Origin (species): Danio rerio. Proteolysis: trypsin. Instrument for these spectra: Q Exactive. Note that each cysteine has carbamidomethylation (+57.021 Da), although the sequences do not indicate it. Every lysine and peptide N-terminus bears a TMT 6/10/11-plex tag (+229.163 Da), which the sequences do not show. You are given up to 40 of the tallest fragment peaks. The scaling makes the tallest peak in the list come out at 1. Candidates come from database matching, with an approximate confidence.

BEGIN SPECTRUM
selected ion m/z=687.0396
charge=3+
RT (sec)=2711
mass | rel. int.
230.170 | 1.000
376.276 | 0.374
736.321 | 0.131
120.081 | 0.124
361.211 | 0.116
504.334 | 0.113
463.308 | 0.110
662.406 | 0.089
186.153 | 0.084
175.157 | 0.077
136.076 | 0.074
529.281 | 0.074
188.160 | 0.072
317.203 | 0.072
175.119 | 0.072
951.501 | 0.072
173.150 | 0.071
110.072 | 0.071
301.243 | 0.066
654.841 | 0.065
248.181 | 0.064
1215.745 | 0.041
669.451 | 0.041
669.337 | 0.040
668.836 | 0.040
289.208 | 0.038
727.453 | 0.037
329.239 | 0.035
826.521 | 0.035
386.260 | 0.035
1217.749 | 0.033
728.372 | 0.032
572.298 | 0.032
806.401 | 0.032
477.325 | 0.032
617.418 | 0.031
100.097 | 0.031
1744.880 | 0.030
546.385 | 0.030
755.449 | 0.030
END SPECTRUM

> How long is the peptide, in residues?
It contains 11 residues.

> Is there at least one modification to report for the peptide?
No, there is none to report.

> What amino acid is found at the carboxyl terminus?
Lysine (K).

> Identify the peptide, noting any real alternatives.
MMEDKENFLSK
Reliability: confident, 99%

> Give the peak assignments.
| m/z | ion |
|---|---|
| 120.081 | F immonium |
| 230.170 | cleaved tag |
| 361.211 | b1 |
| 376.276 | y1 |
| 463.308 | y2 |
| 662.406 | y7²⁺ |
| 668.836 | b7²⁺ |
| 669.337 | b7²⁺ isotope |
| 736.321 | b4 |

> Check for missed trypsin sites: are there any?
missed=1; after K5.

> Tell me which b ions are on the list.
b1, b4 and b7.

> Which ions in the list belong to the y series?
y1, y2 and y7.

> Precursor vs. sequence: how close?
With a calculated m/z of 687.0439, the error comes to -6.2 ppm.